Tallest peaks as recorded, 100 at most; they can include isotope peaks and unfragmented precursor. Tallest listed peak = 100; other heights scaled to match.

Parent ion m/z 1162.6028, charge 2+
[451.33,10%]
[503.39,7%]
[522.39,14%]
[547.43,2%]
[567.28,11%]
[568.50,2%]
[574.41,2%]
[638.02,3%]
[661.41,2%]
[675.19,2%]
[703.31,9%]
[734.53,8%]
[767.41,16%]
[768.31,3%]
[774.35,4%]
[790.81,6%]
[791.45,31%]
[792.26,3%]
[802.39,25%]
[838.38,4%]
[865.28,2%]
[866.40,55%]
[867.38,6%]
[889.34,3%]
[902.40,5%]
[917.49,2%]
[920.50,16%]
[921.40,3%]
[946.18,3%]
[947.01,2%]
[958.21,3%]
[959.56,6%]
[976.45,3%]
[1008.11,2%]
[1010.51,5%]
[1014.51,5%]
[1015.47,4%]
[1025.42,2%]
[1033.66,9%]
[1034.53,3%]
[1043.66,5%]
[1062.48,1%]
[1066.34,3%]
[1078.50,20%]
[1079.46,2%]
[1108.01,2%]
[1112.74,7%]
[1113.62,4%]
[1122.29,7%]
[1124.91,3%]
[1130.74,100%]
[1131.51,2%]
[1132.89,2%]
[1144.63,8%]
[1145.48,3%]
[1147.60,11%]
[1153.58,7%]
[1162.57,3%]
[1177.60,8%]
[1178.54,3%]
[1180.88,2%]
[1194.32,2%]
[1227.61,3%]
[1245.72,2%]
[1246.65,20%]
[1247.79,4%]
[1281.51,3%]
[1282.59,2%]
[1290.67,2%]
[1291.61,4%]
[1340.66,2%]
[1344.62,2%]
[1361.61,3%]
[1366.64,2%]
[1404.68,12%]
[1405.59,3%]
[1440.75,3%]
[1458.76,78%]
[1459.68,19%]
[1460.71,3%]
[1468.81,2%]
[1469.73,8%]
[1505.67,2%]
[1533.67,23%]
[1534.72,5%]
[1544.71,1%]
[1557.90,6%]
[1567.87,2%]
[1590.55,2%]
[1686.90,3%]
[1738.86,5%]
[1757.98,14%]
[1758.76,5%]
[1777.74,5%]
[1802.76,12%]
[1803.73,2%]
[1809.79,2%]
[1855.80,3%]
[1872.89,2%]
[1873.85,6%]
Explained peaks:
1458.76  y11
866.40  b5
791.45  y5
1533.67  b11
1246.65  y9
1078.50  b7
1459.68  y11 iso1
920.50  y6
767.41  b4
1757.98  y14
522.39  y2
1802.76  b14
1404.68  b10
1147.60  y8
567.28  b2
451.33  y1
1033.66  y7
1177.60  b8
734.53  y4
1153.58  prec-H2O^2+
1873.85  b15
867.38  b5 iso1
1557.90  y12
1534.72  b11 iso1
902.40  y6-H2O
774.35  y5-NH3
1247.79  y9 iso1
1291.61  b9
838.38  a5
768.31  b4 iso1
792.26  y5 iso1
1034.53  y7 iso1
1405.59  b10 iso1
1178.54  b8 iso1
1440.75  y11-H2O
921.40  y6 iso1
1686.90  y13
1872.89  y15
1079.46  b7 iso1
1803.73  b14 iso1
Ranked matches:
#1 (tmtpro)-M(ox)DAEVPDVNIEGPDAK(tmtpro) [99%]
Mods: a TMTpro tag on the N-terminus, oxidation on M1 and a TMTpro tag on K16 | Error: +2.1 ppm | Matched intensity: 60% | Cleavages seen: 13 of 15 | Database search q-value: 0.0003 | Protein match: Neuroblast differentiation-associated protein AHNAK (AHNAK, Q09666) | Taxon: Homo sapiens | Measured neutral mass: 2323.191 Da | Order taken from the database: P6-D7, P13-D14

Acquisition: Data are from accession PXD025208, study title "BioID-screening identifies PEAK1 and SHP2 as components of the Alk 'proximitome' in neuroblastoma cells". The sample material stems from Homo sapiens. Experimental condition: strain: neuroblastoma cell line expressing inducible ALK-BirA*; material: cells; extract: streptavidin pull-down of biotinylated proteins. Cleaved with trypsin. Spectra were acquired by CID fragmentation; the instrument was Orbitrap Fusion Lumos. Fragment tolerance: 0.5 m/z.